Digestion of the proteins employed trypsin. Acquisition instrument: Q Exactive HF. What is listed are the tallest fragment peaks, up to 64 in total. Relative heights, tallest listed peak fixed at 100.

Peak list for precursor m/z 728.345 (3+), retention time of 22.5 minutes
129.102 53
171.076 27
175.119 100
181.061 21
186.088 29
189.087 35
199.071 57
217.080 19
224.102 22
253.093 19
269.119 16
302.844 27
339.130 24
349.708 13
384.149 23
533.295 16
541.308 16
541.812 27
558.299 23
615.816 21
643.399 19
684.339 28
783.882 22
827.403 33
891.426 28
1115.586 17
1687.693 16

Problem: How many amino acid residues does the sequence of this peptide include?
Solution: The peptide is 19 residues long.

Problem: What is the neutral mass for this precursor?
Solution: The calculation (m/z − 1.00728) × 3 returns 2182.013 Da.

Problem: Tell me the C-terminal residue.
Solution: It is arginine (R).

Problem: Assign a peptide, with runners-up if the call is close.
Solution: ESANQSAQHDTQNEALQRR
Est. probability: 0.99

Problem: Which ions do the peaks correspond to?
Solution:
- 175.12: y1
- 186.09: internal-AN
- 189.09: a2
- 199.07: b2-18
- 217.08: b2
- 253.09: internal-HD
- 384.15: b4-18
- 558.30: y9^2
- 615.82: y10^2
- 643.40: y5
- 684.34: y11^2
- 783.88: y13^2
- 827.40: y14^2
- 891.43: y15^2
- 1115.59: y9

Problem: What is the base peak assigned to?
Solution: The ion at m/z 175.119 is y1, corresponding to the last residue (R), charge 1+.